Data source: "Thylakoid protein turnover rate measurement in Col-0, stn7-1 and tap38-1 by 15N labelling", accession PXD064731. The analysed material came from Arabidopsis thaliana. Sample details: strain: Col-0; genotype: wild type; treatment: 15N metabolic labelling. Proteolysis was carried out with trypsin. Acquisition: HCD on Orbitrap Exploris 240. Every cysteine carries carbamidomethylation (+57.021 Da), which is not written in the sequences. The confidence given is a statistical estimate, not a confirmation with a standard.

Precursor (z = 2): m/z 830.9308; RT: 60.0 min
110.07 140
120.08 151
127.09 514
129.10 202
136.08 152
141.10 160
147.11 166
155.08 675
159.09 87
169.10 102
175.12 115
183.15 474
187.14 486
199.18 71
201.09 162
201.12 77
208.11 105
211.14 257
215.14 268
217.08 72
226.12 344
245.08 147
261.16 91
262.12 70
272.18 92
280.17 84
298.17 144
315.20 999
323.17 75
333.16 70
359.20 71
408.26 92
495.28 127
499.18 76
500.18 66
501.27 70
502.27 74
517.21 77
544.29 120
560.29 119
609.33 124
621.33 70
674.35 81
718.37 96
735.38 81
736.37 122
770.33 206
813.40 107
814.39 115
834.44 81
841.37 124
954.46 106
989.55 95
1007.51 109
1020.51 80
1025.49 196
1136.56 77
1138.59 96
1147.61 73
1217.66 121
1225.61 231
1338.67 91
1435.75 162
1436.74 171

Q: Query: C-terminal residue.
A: Alanine, symbol A.

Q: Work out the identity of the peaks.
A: [(155.08, "b2"), (127.09, "a2"), (226.12, "b3"), (1225.61, "y12"), (770.33, "y7"), (1025.49, "y10"), (1435.75, "y14"), (201.09, "y2-H2O"), (298.17, "int. PLS"), (110.07, "imm(H)"), (841.37, "y8"), (954.46, "y9"), (208.11, "b3-H2O"), (718.37, "y14²⁺"), (1138.59, "y11"), (1338.67, "y13"), (280.17, "int. PLS-H2O"), (323.17, "b4")]

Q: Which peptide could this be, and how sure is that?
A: GPAPLSLALAHADIDEA, probability 99%

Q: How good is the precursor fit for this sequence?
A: The calculated m/z is 830.9307, so the error is +0.1 ppm.

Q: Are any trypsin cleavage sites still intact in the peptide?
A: There are none.

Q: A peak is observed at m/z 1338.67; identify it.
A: The ion y13 gives the peak at m/z 1338.67; it corresponds to the last 13 residues (LSLALAHADIDEA), charge 1+.

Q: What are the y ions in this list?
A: y7, y8, y9, y10, y11, y12, y13 and y14.